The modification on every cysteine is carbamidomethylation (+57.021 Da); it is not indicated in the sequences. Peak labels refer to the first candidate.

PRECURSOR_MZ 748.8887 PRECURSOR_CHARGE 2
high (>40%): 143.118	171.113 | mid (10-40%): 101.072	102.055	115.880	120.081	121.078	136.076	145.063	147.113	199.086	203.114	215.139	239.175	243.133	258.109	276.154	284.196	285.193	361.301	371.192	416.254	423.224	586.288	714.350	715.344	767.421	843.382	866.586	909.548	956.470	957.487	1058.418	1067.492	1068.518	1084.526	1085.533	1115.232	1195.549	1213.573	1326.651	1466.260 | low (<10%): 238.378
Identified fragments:
  143.12 a2+
  171.11 b2+
  371.19 int(LEQ)
  956.47 y7+
  1213.57 y9+
  215.14 int(LE-CO)
  843.38 y6+
  423.22 y3+
  586.29 y4+
  243.13 int(LE)
  284.20 b3+
  120.08 imm F
  1085.53 y8+ isotope
  1326.65 y10+
  1084.53 y8+
  258.11 int(EQ)
  714.35 y5+
  1195.55 y9-H2O+
  147.11 y1+
  136.08 imm Y
  1067.49 y8-NH3+
  102.06 imm E
  101.07 imm Q
  276.15 y2+
Hits: {"AVLEQLEQYFEK": "99%"}
Calculated mass: 1495.7559 Da
Precursor error: +4.7 ppm
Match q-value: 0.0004
From protein: Rubisco LSMT substrate-binding domain-containing protein (LOC112287952, A0A2K1JZJ2)
Residues: 452-463
Order taken from the database: A1-V2

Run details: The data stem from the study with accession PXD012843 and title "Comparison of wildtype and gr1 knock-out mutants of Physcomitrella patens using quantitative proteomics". Source organism: Physcomitrium patens. Conditions of this sample: material: protonema; treatment: low light; mixed genotypes: wild type background (plastid roGFP2 sensor line) and gr1 knockout. Enzymatic digestion was performed using trypsin. Fragment spectra were generated by HCD and measured on Q Exactive.